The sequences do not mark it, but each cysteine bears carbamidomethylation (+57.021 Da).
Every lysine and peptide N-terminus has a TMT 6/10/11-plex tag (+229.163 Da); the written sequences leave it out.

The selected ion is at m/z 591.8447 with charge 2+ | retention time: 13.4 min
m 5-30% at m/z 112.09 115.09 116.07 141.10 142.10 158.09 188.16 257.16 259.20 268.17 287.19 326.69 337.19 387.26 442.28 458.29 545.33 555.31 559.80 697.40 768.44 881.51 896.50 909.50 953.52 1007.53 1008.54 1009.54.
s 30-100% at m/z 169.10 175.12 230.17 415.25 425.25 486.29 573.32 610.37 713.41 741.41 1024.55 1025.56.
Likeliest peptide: GQASPAPAVR
Match confidence: very strong, 99%
Matched intensity: 75%
Cleavages seen: 8 of 9
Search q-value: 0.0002
From protein: Hexokinase-3 (HK3, P52790)
Organism: Homo sapiens
Precursor neutral mass: 1181.675 Da
Assignments: y(1) (175.12); b(6) (741.41); b(4) (573.32); whole tag (230.17); y(4)-NH3 (425.25); internal PA (169.10); b(2) (415.25); b(3) (486.29); y(6) (610.37); a(6) (713.41); b(1) (287.19); b(8) (909.50); b(4)-H2O (555.31); y(7) (697.40); a(4) (545.33); y(5)++ (257.16); y(8) (768.44); a(2) (387.26); y(1)-NH3 (158.09); y(4) (442.28); internal PAV (268.17); a(3) (458.29); internal PA-CO (141.10); a(8) (881.51); y(9) (896.50); a(1) (259.20); internal PAPA (337.19); imm R-NH3 (112.09)

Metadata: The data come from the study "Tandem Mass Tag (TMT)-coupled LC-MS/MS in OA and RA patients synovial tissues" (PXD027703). Derived from Homo sapiens. The sample: run type: fraction series; material: synovial tissue; mixed groups: rheumatoid arthritis pools and osteoarthritis pools; extract: high pH reversed-phase peptide fraction. The proteins underwent trypsin digestion. Acquisition details: instrument Q Exactive, fragmentation HCD.